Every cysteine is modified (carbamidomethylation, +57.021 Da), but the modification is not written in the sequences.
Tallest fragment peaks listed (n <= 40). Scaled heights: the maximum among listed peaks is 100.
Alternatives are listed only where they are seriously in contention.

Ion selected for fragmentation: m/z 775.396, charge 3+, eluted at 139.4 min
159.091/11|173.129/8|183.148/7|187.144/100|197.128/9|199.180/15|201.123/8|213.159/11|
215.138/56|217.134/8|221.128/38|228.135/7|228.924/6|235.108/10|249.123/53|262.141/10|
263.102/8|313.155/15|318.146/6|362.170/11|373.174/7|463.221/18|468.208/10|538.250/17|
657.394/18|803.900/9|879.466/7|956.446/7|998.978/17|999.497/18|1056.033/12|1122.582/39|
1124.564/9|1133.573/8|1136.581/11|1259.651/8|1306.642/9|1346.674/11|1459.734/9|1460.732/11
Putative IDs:
1) TLISSTDFLSHPFGIAVFEDK - 90%
Modified residues: none; Explained intensity: 53%; Cleavages seen: 8 of 20; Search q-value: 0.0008; Organism: Homo sapiens; Measured neutral mass: 2323.166 Da
Interpreted peaks:
159.091/11 ?|173.129/8 int IS-CO|183.148/7 ?|187.144/100 a2|197.128/9 b2-H2O|199.180/15 ?|201.123/8 int IS|213.159/11 ?|
215.138/56 b2|217.134/8 ?|221.128/38 ?|228.135/7 ?|228.924/6 ?|235.108/10 int DF-CO|249.123/53 ?|262.141/10 y2|
263.102/8 int DF|313.155/15 ?|318.146/6 ?|362.170/11 ?|373.174/7 y3-H2O|463.221/18 int DFLS|468.208/10 ?|538.250/17 y4|
657.394/18 ?|803.900/9 ?|879.466/7 ?|956.446/7 ?|998.978/17 y18++|999.497/18 ?|1056.033/12 ?|1122.582/39 y10|
1124.564/9 ?|1133.573/8 ?|1136.581/11 ?|1259.651/8 y11|1306.642/9 ?|1346.674/11 y12|1459.734/9 y13|1460.732/11 y13 iso1

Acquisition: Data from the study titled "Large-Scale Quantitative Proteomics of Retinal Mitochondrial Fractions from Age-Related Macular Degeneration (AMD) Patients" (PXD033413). Origin (species): Homo sapiens. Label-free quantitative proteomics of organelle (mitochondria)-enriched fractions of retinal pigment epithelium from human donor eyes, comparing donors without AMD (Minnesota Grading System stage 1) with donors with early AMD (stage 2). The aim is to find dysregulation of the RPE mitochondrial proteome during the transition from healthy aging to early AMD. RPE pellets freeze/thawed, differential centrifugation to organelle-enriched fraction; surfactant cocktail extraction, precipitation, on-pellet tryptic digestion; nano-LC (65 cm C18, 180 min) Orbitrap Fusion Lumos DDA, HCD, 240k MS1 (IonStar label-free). Experimental condition: material: retinal pigment epithelium, organelle-enriched fraction; clinical group: early AMD (Minnesota Grading System stage 2). Proteolysis was carried out with trypsin. Instrument | Orbitrap Fusion Lumos.